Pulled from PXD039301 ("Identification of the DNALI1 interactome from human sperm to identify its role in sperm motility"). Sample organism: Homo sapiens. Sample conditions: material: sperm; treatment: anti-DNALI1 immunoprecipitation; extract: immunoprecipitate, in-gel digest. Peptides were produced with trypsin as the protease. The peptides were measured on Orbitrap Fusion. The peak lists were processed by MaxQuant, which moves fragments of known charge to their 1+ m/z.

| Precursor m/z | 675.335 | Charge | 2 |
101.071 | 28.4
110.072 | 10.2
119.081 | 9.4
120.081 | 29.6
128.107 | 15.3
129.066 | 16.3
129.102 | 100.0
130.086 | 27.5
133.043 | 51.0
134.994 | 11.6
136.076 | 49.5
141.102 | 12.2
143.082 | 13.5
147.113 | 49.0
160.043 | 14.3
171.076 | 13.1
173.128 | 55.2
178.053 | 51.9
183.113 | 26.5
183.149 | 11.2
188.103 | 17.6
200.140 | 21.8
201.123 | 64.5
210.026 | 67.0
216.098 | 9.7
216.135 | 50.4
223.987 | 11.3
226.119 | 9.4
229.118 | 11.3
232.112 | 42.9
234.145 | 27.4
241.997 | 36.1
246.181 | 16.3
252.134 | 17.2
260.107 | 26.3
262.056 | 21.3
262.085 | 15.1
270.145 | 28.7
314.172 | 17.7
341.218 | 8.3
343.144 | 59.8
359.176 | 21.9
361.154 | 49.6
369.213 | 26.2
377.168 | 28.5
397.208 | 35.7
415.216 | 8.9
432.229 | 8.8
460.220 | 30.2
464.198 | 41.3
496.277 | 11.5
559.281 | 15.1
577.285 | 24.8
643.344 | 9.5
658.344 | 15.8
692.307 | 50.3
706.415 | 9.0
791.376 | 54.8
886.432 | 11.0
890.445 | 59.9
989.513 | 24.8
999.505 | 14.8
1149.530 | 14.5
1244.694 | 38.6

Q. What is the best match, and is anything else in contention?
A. VTC[+57.0215]VVVDISKDD
Posterior probability: 99%

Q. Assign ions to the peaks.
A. 133.043: imm. C(cam); 173.128: a2; 183.113: b2-H2O; 201.123: b2; 314.172: internal VVD; 343.144: b3-H2O; 359.176: internal C[+57.0215]VV; 361.154: b3; 377.168: y3; 415.216: internal VDIS; 432.229: a4; 460.220: b4; 464.198: y4; 577.285: y5; 692.307: y6; 791.376: y7; 890.445: y8; 989.513: y9; 1149.530: y10